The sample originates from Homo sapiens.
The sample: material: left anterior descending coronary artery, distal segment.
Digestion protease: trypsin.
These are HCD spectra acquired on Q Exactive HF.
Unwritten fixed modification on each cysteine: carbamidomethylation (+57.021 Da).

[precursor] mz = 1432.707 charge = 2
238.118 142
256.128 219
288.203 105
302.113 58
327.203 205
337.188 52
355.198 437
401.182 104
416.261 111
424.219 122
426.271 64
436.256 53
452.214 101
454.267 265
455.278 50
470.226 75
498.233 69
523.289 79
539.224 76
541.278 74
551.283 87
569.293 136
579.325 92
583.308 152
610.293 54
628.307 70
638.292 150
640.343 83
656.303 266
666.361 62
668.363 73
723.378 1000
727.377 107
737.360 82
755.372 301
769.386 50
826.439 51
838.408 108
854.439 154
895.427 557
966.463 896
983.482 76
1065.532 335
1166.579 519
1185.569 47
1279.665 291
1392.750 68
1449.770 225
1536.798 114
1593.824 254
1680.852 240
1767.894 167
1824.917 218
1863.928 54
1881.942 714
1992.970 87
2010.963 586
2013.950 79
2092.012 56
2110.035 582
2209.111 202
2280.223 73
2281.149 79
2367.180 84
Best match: VRTDITYPAGFM(+15.99)DVISIDKTGENFR via the M+3 peak, low or VRTDITYP(+15.99)AGFMDVISIDKTGENFR via the M+3 peak, very low
Same sequence; the site is what is uncertain.
Observed mass: 2863.399 Da (M+3 peak)
Identified fragments for the first candidate:
668.363	b6-18
966.463	y8
1166.579	y10
1279.665	y11
1992.970	b18-18
2010.963	b18